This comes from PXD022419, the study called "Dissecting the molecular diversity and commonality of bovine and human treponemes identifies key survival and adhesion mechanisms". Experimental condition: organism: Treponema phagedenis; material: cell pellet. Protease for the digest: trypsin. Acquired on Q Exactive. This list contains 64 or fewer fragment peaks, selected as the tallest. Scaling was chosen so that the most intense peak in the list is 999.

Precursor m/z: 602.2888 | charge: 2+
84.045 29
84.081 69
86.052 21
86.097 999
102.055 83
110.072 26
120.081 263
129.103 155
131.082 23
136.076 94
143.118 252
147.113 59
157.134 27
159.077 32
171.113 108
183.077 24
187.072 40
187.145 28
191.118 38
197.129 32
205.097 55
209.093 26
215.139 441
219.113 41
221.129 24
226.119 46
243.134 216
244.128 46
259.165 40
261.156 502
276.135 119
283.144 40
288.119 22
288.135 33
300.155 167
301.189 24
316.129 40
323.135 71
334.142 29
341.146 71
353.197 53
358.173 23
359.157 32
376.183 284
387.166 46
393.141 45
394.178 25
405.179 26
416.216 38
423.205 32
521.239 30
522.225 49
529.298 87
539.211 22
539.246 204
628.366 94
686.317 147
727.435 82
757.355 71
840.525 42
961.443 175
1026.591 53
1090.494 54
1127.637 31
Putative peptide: IEGFAFYN[+0.9840]NK
Probability correct: 95%
Other candidates: nothing close
Modifications: deamidation on N8 | Cleavages seen: 9 of 9
Labelled peaks: 84.045 E-H2O immonium | 84.081 K-NH3 immonium | 86.097 L/I immonium | 102.055 E immonium | 120.081 F immonium | 129.103 y1-H2O | 136.076 Y immonium | 147.113 y1 | 159.077 internal-EG-CO | 187.072 internal-EG | 191.118 internal-FA-CO | 205.097 internal-GF | 215.139 a2 | 219.113 internal-FA | 243.134 b2 | 244.128 y2-NH3 | 261.156 y2 | 276.135 internal-GFA | 300.155 b3 | 316.129 internal-EGF-H2O | 334.142 internal-EGF | 358.173 y3-H2O | 359.157 y3-NH3 | 376.183 y3 | 393.141 internal-YN[+0.9840]N | 405.179 internal-EGFA | 423.205 internal-GFAF | 521.239 y4-H2O | 522.225 y4-NH3 | 539.246 y4 | 686.317 y5 | 757.355 y6 | 961.443 y8 | 1090.494 y9